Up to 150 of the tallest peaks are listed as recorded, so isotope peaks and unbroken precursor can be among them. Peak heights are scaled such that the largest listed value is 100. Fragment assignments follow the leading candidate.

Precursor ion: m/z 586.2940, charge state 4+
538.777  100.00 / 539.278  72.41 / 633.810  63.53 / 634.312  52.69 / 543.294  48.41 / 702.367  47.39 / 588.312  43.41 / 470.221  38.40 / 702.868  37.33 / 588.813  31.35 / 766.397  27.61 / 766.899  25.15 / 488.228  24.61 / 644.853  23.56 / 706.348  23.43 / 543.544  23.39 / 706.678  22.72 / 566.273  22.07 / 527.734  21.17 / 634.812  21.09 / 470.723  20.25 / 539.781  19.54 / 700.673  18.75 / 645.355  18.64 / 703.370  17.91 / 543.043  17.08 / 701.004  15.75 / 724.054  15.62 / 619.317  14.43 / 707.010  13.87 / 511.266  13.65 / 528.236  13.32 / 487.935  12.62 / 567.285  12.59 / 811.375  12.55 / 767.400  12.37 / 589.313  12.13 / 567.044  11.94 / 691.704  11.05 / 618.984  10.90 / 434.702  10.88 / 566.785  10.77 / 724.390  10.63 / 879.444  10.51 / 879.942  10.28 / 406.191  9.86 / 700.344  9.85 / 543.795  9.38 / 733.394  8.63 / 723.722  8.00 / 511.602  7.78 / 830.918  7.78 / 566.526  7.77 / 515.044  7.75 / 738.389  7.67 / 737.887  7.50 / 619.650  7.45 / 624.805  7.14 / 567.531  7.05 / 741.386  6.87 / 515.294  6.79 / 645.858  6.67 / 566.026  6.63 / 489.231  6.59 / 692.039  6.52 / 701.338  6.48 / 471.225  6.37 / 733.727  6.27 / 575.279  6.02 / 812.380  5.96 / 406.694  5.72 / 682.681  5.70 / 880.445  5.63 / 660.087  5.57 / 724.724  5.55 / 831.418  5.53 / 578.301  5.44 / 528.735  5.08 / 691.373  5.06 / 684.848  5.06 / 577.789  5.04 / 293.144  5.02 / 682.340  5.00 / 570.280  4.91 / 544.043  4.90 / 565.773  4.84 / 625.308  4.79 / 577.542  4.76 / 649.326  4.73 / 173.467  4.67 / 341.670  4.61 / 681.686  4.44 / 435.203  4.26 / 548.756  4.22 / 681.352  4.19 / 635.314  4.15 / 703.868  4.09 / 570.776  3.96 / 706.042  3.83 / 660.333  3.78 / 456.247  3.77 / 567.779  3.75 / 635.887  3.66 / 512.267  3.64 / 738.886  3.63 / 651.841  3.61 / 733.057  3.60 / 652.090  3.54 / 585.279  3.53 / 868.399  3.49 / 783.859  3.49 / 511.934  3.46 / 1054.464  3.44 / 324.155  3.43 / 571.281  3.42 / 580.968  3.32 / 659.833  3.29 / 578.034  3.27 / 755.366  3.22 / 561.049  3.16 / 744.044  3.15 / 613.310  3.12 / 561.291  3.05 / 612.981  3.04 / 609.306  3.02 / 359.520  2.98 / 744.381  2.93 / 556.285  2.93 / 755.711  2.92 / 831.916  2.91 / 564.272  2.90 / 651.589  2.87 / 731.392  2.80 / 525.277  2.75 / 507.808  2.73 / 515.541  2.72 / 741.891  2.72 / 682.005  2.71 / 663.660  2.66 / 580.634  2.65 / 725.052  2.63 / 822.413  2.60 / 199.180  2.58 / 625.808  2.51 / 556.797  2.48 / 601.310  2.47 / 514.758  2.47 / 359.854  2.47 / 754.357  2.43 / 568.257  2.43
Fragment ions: 538.78 y9++; 359.52 y9+++; 588.31 y10++; 644.85 y11++; 702.37 y12++; 737.89 y13++; 766.40 y14++; 511.27 y14+++; 830.92 y15++; 879.44 y16++; 618.98 y17+++; 488.23 b4; 293.14 b5++; 682.34 b6; 341.67 b6++; 811.38 b7; 406.19 b7++; 868.40 b8; 434.70 b8++; 470.22 b9++; 1054.46 b10; 527.73 b10++; 633.81 b12++; 568.26 b5-NH3; 624.81 b12-H2O++; 324.16 internal-PPE; 359.85 y9+++ isotope; 406.69 b7++ isotope; 435.20 b8++ isotope; 470.72 b9++ isotope; 471.23 b9++ 2nd isotope; 489.23 b4 isotope; 511.60 y14+++ isotope; 511.93 y14+++ 2nd isotope; 512.27 y14+++ 3rd isotope; 528.24 b10++ isotope; 528.74 b10++ 2nd isotope; 539.28 y9++ isotope; 539.78 y9++ 2nd isotope; 588.81 y10++ isotope; 589.31 y10++ 2nd isotope; 619.32 y17+++ isotope; 619.65 y17+++ 2nd isotope; 625.31 b12-H2O++ isotope; 625.81 b12-H2O++ 2nd isotope; 634.31 b12++ isotope; 634.81 b12++ 2nd isotope; 635.31 b12++ 3rd isotope; 645.36 y11++ isotope; 645.86 y11++ 2nd isotope; 702.87 y12++ isotope; 703.37 y12++ 2nd isotope; 703.87 y12++ 3rd isotope; 738.39 y13++ isotope; 738.89 y13++ 2nd isotope; 766.90 y14++ isotope; 767.40 y14++ 2nd isotope; 812.38 b7 isotope; 831.42 y15++ isotope; 831.92 y15++ 2nd isotope; 879.94 y16++ isotope; 880.45 y16++ 2nd isotope
Match: RMEAPPEGADLVPLDRYDAAR 90%
Chemical formula: C100H160N30O33S; Theoretical neutral mass: 2341.1485 Da; Bond coverage: 9 of 20; Species: Mus musculus; Order taken from the database: R1-A4, P13-R21

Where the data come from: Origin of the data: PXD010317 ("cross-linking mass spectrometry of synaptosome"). Sampled organism(s): Mus musculus. Sample conditions: run type: fraction series; strain: C57BL/6; material: hippocampus; extract: synaptosome fraction; treatment: DSSO cross-linking; fraction: SCX fraction 19. Peptides were produced with trypsin as the protease. The instrument in this experiment was LTQ Orbitrap Elite; ions were fragmented by CID.